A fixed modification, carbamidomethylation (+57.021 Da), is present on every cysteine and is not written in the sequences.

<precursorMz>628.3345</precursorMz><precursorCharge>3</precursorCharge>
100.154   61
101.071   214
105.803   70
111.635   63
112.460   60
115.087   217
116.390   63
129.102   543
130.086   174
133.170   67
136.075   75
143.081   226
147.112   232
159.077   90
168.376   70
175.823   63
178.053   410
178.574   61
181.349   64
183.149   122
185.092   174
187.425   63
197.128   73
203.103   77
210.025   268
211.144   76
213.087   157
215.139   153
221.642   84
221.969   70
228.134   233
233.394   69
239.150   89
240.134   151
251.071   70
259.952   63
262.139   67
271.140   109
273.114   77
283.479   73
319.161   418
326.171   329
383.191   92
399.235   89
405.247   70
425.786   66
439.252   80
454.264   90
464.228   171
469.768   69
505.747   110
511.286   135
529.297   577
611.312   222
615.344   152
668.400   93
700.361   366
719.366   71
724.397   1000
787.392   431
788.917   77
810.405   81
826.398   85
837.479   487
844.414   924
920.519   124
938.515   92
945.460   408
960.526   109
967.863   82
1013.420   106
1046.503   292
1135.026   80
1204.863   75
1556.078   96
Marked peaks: 147.11: y1 +K, 262.14: y2 +D, 319.16: y3 +G, 529.30: y5 +PI, 700.36: y7 +GN, 787.39: y8 +S, 844.41: y9 +G, 945.46: y10 +T, 1046.50: y11 +T, 143.08: b2 +AA, 271.14: b3 +Q, 399.24: b4 +K, 611.31: b6 +PD, 724.40: b7 +I, 837.48: b8 +L, 469.77: b9++ +T, 129.10: y1-H2O, 130.09: y1-NH3, 511.29: y5-H2O, 826.40: y9-H2O, 464.23: y10-H2O++, 240.13: b5-NH3++, 920.52: b9-H2O, 115.09: a2, 159.08: int. TG, 183.15: int. PI-CO, 185.09: int. PD-CO, 197.13: int. LT-H2O, 203.10: int. TT, 211.14: int. PI, 213.09: int. PD, 215.14: int. LT, 326.17: int. PDI, 383.19: int. PIGD, 439.25: int. PDIL, 454.26: int. KPDI, 101.07: imm Q
Likeliest peptide: AAQKPDILTTGSGNPIGDK (prob. 0.99)
Modifications: none; Molecular formula: C80H135N23O29; Mass error: +1.1 ppm; Bond coverage: 14 of 18; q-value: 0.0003; Precursor neutral mass: 1881.982 Da

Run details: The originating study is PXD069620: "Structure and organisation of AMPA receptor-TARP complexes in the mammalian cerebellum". Sample: Sus scrofa domesticus. Digestion: trypsin. Mass spectrometer: Q Exactive Plus. Fragmentation method: HCD.